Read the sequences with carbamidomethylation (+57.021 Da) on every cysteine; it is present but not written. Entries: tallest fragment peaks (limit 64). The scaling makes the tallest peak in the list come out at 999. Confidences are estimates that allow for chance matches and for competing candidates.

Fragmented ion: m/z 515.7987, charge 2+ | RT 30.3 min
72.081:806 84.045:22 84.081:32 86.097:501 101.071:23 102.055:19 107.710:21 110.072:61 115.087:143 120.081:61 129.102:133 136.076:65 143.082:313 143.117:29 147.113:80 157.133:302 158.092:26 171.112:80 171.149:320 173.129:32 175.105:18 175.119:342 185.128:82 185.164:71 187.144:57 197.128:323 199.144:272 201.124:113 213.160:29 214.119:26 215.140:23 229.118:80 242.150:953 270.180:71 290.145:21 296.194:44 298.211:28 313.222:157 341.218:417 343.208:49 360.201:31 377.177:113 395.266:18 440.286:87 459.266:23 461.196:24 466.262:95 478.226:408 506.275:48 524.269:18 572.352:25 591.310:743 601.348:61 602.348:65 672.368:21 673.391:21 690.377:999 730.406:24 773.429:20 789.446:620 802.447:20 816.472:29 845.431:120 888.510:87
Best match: AAVVVITSDR (99%)
Mods: none
Monoisotopic mass: 1029.5819 Da
Precursor mass error: +1.0 ppm
Intensity explained: 81%
From protein: ATP synthase gamma chain (atpG, Q0RDB3)
Species: Frankia alni
Neutral mass: 1029.583 Da
Residues whose order the peaks leave open: none
Ions assigned:
72.081  immonium V
86.097  immonium L/I
115.087  a2
143.082  b2
143.117  internal AV-CO
158.092  y1-NH3
171.112  internal AV
171.149  internal VV-CO
175.119  y1
185.164  internal VI-CO
187.144  internal IT-CO
197.128  internal IT-H2O
199.144  internal VV
213.160  internal VI
215.140  internal IT
242.150  b3
270.180  internal AVV
290.145  y2
298.211  internal VVV
313.222  a4
341.218  b4
377.177  y3
440.286  b5
461.196  y4-NH3
478.226  y4
591.310  y5
672.368  y6-H2O
690.377  y6
789.446  y7
888.510  y8

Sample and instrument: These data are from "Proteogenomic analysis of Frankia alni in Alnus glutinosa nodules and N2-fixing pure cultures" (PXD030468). Species of origin: Frankia alni. Sample details: strain: ACN14a. Digest: trypsin. The measurements were made on Q Exactive HF.